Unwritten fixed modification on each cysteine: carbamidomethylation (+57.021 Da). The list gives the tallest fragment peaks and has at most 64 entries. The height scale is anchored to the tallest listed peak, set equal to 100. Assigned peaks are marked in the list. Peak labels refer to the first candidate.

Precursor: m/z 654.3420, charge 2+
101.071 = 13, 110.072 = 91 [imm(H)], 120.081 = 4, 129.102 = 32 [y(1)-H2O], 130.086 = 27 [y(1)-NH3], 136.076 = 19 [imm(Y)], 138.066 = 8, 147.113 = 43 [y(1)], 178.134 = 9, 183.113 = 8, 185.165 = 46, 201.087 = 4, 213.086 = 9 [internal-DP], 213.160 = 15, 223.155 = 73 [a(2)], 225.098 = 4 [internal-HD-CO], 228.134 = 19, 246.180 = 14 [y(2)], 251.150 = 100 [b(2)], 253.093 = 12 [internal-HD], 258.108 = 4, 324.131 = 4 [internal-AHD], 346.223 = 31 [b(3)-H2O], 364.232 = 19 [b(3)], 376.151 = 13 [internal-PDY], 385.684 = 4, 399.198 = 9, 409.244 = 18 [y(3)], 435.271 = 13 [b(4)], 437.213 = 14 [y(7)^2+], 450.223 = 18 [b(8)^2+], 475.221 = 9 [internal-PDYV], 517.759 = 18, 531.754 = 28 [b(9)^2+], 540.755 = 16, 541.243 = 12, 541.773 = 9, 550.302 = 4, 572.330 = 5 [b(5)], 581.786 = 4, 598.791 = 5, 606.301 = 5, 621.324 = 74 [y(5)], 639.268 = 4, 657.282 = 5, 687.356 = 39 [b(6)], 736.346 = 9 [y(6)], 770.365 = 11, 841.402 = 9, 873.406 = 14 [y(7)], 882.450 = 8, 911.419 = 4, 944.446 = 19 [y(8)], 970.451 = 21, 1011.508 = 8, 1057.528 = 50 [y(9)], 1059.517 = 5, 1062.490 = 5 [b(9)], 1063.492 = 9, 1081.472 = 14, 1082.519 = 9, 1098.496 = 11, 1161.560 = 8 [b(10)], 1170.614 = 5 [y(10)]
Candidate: HLLAHDPDYVK 0.99
PTMs: none | Theoretical neutral mass: 1306.6670 Da | Share of listed intensity explained: 71% | Bond coverage: 9 of 10 | Protein: Sister chromatid cohesion protein PDS5 homolog B (PDS5B, Q9NTI5) | Protein positions: 997-1007 | Protein's organism: Homo sapiens | Measured neutral mass: 1306.669 Da | Order not fixed by the main ion series: P7-D8

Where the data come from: Species sampled: Homo sapiens. Fragmentation technique: HCD.